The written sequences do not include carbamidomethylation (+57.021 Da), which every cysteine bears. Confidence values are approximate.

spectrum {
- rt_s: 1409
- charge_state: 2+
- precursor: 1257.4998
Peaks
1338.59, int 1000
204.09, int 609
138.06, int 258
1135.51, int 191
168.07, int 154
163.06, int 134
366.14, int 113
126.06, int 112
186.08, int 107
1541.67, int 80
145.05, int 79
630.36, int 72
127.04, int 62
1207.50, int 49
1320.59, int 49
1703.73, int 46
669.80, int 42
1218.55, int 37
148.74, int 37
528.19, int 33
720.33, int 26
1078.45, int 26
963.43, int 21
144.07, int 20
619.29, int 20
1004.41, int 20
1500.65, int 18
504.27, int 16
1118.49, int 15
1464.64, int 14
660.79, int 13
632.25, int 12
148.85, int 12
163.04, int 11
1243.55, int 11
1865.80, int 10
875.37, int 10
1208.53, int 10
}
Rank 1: ATN(+1378.48)ETDKDEL (0.90)
Formula: C97H160N14O62
Precursor error: +2.1 ppm
Bond coverage: 6 of 9
Protein match: Protein disulfide-isomerase A2 isoform X1 (pdia2, A0AC58HIL2)
Position in protein: 546-555
Organism: Danio rerio
Measured neutral mass: 2512.985 Da
Residues the ladder does not order: A1-T2, N3-E4, K7-D8
Fragment annotation:
138.06 → oxonium HexNAc fragment
144.07 → oxonium HexNAc fragment
168.07 → oxonium HexNAc-2H2O
186.08 → oxonium HexNAc-H2O
204.09 → oxonium HexNAc
366.14 → oxonium HexHexNAc
504.27 → y4
528.19 → oxonium Hex2HexNAc
619.29 → y5
632.25 → b6
669.80 → Y1^2
720.33 → y6
875.37 → b8
963.43 → y8
1004.41 → b9
1135.51 → Y0
1338.59 → Y1
1541.67 → Y2
1703.73 → Y3
1865.80 → Y4

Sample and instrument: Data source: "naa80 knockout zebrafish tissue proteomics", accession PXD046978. Sample source (organism): Danio rerio. Conditions of this sample: material: gut; genotype: wild type. Enzyme used for proteolysis: trypsin. The peptide ions were fragmented by HCD; the mass spectrometer was Orbitrap Exploris 480.